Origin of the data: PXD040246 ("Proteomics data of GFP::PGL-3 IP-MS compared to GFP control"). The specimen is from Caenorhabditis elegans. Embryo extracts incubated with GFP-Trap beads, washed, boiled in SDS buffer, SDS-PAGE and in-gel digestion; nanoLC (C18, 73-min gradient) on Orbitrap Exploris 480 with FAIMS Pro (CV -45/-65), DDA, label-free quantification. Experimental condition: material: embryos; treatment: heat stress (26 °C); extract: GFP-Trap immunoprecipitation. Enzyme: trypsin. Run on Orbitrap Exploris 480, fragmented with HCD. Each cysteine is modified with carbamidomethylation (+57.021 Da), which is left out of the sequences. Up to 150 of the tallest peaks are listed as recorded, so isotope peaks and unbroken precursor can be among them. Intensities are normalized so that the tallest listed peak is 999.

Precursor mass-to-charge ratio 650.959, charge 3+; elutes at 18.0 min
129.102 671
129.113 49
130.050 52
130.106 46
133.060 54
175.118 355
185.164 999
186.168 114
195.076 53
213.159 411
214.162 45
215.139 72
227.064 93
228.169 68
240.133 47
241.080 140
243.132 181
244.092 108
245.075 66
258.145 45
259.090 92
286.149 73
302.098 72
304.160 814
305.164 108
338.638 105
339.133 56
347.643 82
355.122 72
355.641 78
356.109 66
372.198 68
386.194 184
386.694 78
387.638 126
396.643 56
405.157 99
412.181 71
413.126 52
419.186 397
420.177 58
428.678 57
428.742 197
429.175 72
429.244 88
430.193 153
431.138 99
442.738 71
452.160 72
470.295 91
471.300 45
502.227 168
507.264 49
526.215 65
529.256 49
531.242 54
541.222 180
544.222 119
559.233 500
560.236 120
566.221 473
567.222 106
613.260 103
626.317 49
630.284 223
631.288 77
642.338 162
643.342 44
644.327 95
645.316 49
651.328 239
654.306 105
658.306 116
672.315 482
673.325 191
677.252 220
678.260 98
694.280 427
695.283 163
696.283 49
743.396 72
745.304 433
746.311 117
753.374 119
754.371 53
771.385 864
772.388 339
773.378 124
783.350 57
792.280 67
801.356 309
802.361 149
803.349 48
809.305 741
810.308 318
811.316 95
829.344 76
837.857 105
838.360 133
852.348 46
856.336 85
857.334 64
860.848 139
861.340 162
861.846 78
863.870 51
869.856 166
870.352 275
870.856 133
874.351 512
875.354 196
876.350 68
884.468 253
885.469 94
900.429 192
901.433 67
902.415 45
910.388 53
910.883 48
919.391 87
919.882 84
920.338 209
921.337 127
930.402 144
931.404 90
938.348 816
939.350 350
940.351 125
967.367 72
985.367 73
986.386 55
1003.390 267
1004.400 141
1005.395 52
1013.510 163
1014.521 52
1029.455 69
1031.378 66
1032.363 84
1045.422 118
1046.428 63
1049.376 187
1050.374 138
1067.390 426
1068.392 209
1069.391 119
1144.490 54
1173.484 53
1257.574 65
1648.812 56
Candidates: {"IVKEGDELEEDQM(+15.99)DER": 0.99}
Molecular formula: C78H127N21O35S
Monoisotopic mass: 1949.8524 Da
Bonds covered: 13 of 15
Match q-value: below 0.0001
From protein: DNA replication licensing factor MCM2 (mcm-2, Q9XXI9)
Protein's organism: Caenorhabditis elegans
Observed mass: 1949.855 Da
Peak identities: 129.113 = imm(R), 175.118 = y1, 185.164 = a2, 186.168 = a2 isotope, 213.159 = b2, 214.162 = b2 isotope, 215.139 = int(EL-CO), 227.064 = int(DE-H2O), 228.169 = int(VK), 240.133 = int(KE-H2O), 241.080 = int(EE-H2O), 243.132 = int(EL), 244.092 = int(DQ), 245.075 = int(DE), 258.145 = int(KE), 259.090 = int(EE), 286.149 = y2-H2O, 302.098 = int(EGD), 304.160 = y2, 305.164 = y2 isotope, 338.638 = y5-H2O^2+, 339.133 = y5-NH3^2+, 347.643 = y5^2+, 386.194 = b7^2+, 386.694 = b7^2+ isotope, 396.643 = y6-NH3^2+, 405.157 = y6^2+, 419.186 = y3, 430.193 = int(KEGD), 431.138 = int(EGDE), 442.738 = b8^2+, 470.295 = b4, 471.300 = b4 isotope, 502.227 = y4-CH4SO, 507.264 = b9^2+, 566.221 = y4, 567.222 = y4 isotope, 613.260 = y15^3+, 630.284 = y5-CH4SO, 631.288 = y5-CH4SO isotope, 642.338 = b6, 643.342 = b6 isotope, 677.252 = y5-NH3, 678.260 = y5-NH3 isotope, 694.280 = y5, 695.283 = y5 isotope, 696.283 = y5 2nd isotope, 745.304 = y6-CH4SO, 746.311 = y6-CH4SO isotope, 753.374 = b7-H2O, 754.371 = b7-H2O isotope, 771.385 = b7, 772.388 = b7 isotope, 792.280 = y6-NH3, 809.305 = y6, 810.308 = y6 isotope, 811.316 = y6 2nd isotope, 837.857 = y14-CH4SO^2+, 838.360 = y14-CH4SO^2+ isotope, 860.848 = y14-H2O^2+, 861.340 = y14-NH3^2+, 861.846 = y14-NH3^2+ isotope, 869.856 = y14^2+, 870.352 = y14^2+ isotope, 870.856 = y14^2+ 2nd isotope, 874.351 = y7-CH4SO, 875.354 = y7-CH4SO isotope, 876.350 = y7-CH4SO 2nd isotope, 884.468 = b8, 885.469 = b8 isotope, 910.388 = y15-H2O^2+, 910.883 = y15-H2O^2+ isotope, 919.391 = y15^2+, 920.338 = y7-H2O, 921.337 = y7-H2O isotope, 938.348 = y7, 939.350 = y7 isotope, 940.351 = y7 2nd isotope, 1003.390 = y8-CH4SO, 1004.400 = y8-CH4SO isotope, 1005.395 = y8-CH4SO 2nd isotope, 1013.510 = b9, 1014.521 = b9 isotope, 1049.376 = y8-H2O, 1050.374 = y8-H2O isotope, 1067.390 = y8, 1068.392 = y8 isotope, 1069.391 = y8 2nd isotope, 1257.574 = b11